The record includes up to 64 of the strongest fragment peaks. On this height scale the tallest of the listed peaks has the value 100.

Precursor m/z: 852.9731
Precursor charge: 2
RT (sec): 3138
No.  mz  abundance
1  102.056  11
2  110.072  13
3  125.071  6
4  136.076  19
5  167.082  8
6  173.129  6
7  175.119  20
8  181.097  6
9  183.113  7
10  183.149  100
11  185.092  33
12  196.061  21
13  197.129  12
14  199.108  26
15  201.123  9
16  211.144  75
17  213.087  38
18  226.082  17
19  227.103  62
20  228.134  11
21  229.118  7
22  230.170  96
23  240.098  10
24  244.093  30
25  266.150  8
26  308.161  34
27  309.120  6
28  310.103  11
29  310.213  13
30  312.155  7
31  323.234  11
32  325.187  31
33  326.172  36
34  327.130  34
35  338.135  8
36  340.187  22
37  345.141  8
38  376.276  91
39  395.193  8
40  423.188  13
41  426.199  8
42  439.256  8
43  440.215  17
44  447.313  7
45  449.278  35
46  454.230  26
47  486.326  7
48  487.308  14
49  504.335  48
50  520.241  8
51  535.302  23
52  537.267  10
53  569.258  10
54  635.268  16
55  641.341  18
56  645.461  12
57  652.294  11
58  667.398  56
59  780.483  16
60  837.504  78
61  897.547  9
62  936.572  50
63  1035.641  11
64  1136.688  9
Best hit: DPLNETVVGLYQK[+229.1629] (confidence 99%)
Modified residues: a TMT 6/10/11-plex tag on K13 | Calculated monoisotopic mass: 1703.9297 Da | Precursor mass error: +1.1 ppm | Intensity explained: 54% | Bond coverage: 11 of 12 | Measured neutral mass: 1703.932 Da | Order not fixed by the main ion series: D1-P2
Fragment matches: [(376.276, "y1"), (504.335, "y2"), (667.398, "y3"), (780.483, "y4"), (837.504, "y5"), (936.572, "y6"), (1035.641, "y7"), (1136.688, "y8"), (213.087, "b2"), (326.172, "b3"), (440.215, "b4"), (569.258, "b5"), (486.326, "y2-18"), (487.308, "y2-17"), (308.161, "b3-18"), (423.188, "b4-17"), (652.294, "b6-18"), (185.092, "a2"), (325.187, "int(PLN)"), (327.130, "int(NET-18)"), (345.141, "int(NET)"), (454.230, "int(PLNE)"), (102.056, "imm(E)"), (136.076, "imm(Y)"), (230.170, "intact tag")]

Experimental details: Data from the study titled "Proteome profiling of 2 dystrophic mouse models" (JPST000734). Organism of origin: Mus musculus. Sample details: strain: C57BL/6 background; material: tibialis anterior muscle; health: mixed: healthy and Duchenne muscular dystrophy models; multiplexed genotypes: wild type, mdx, mdx52 (3 mice each); fraction: IEF fraction 23. The protease here was trypsin. Precursors were fragmented using HCD; instrument: Q Exactive.